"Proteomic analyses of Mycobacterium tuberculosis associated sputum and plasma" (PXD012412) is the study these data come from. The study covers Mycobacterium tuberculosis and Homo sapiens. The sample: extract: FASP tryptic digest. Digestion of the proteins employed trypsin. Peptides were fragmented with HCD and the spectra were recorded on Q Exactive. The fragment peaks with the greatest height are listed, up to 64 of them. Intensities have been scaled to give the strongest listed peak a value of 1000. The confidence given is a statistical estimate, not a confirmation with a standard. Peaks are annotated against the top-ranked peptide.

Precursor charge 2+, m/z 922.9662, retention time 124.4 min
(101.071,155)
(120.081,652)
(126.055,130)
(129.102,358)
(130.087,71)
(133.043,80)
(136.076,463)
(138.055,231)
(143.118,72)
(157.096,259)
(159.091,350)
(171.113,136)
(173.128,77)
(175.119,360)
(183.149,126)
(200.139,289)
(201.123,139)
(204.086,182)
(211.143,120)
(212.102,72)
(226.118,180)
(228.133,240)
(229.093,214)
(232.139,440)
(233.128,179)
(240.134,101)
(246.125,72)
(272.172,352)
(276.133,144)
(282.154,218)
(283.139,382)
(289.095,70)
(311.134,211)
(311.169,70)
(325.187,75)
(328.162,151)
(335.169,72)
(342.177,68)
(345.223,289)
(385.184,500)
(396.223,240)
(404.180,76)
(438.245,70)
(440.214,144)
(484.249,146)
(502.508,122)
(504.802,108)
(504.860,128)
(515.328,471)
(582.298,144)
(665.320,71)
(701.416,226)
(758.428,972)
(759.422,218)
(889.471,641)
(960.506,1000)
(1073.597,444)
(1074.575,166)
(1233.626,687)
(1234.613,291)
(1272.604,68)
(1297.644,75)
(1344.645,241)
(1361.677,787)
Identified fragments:
- 175.12: y1
- 232.14: y2
- 345.22: y3
- 515.33: y5
- 758.43: y7
- 889.47: y8
- 960.51: y9
- 1073.60: y10
- 1233.63: y11
- 1361.68: y12
- 157.10: b1
- 328.16: b3
- 385.18: b4
- 484.25: b5
- 1344.65: y12-NH3
- 311.13: b3-NH3
- 129.10: a1
- 143.12: int GL-CO
- 171.11: int GL
- 200.14: int VQ-CO
- 228.13: int VQ
- 229.09: int GNG
- 289.10: int QC(+57.02)
- 101.07: imm. Q
- 133.04: imm. C(cam)
- 159.09: imm. W
Proposed sequence: (+43.01)-LGNGVQC(+57.02)LAMGWGLLGR [85%]
Modifications: carbamylation on the N-terminus and carbamidomethylation on C7; Theoretical neutral mass: 1843.9185 Da; Matched intensity: 60%; Cleavages seen: 13 of 16; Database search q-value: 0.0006; Protein match: Neutrophil elastase (ELANE, P08246); Residues: 145-161; Taxon: Homo sapiens; Observed mass: 1843.918 Da